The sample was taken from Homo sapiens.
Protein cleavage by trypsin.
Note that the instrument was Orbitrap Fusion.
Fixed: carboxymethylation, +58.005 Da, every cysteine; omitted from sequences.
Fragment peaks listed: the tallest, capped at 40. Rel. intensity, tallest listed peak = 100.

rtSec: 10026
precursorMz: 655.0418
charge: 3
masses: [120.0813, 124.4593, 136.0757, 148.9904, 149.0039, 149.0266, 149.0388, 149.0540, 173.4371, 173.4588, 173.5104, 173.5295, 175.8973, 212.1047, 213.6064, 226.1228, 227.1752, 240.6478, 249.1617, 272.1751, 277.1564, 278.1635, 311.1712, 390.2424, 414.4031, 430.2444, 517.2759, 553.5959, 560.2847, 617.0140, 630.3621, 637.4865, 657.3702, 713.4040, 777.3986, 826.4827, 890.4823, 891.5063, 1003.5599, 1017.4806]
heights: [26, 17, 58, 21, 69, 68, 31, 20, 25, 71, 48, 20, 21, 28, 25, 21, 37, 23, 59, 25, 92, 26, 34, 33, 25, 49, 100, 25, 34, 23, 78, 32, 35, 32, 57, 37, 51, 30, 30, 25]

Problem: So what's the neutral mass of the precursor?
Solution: Multiplying (m/z − 1.00728) by 3 gives a neutral mass of 1962.104 Da.

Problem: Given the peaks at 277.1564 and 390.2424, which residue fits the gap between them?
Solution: Observed 113.0860, residue mass 113.0841, matched to leucine or isoleucine (L/I).

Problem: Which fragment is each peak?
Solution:
- y2, 272.1751
- y4, 430.2444
- y5, 517.2759
- y6, 630.3621
- y7, 777.3986
- y8, 890.4823
- y9, 1003.5599
- y12(2+), 657.3702
- b2, 277.1564
- b3, 390.2424
- y7-CH4SO, 713.4040
- y8-CH4SO, 826.4827
- a2, 249.1617
- internal PN, 212.1047
- internal LL, 227.1752
- internal PNV, 311.1712
- imm F, 120.0813
- imm Y, 136.0757

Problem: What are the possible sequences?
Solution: YLLLFPNVLLM[+15.9949]LSASPR
Assignment confidence: 99%

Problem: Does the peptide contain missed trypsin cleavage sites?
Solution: No missed sites.

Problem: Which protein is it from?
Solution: Rho guanine nucleotide exchange factor 7 (ARHGEF7, Q14155), residues 500 to 516.